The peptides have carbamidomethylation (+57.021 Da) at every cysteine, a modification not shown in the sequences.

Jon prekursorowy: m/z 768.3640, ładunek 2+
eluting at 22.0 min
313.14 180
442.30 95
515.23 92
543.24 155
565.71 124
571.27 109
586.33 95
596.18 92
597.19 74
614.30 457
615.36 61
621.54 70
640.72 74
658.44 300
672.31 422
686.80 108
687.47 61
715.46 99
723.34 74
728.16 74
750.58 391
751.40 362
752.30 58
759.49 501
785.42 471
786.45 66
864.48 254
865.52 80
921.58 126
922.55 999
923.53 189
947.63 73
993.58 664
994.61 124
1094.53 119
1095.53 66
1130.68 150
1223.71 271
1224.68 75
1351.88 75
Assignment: YGGQHAHLTEEQR[Label:13C(6)15N(4)]
Posterior probability: 0.99
Modified residues: a heavy SILAC label on R13; Precursor mass error: -1.2 ppm; Share of listed intensity explained: 82%; Protein's organism: Staphylococcus aureus; Measured neutral mass: 1534.713 Da; Residues the ladder does not order: G3-Q4, Q12-R13
Matched peaks: 313.14 y2, 442.30 y3, 515.23 a5, 543.24 b5, 565.71 y9++, 571.27 y4, 586.33 a6, 596.18 b6-H2O, 614.30 b6, 615.36 b6 iso1, 658.44 y11++, 672.31 y5, 686.80 y12++, 723.34 a7, 759.49 p-H2O++, 785.42 y6, 786.45 y6 iso1, 864.48 b8, 865.52 b8 iso1, 922.55 y7, 923.53 y7 iso1, 947.63 b9-H2O, 993.58 y8, 994.61 y8 iso1, 1094.53 b10, 1095.53 b10 iso1, 1130.68 y9, 1223.71 b11, 1224.68 b11 iso1

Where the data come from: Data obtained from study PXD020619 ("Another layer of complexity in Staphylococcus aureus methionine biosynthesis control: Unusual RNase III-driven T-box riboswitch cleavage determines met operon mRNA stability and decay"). Biological source: Staphylococcus aureus subsp. aureus str. Newman. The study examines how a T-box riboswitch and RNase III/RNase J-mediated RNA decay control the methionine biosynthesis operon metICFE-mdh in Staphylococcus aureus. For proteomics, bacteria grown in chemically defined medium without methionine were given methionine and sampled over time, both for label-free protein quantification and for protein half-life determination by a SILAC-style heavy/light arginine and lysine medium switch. The proteins had been digested by trypsin. Peptide fragmentation: CID. Fragment masses are of low resolution, good to about 0.5 m/z.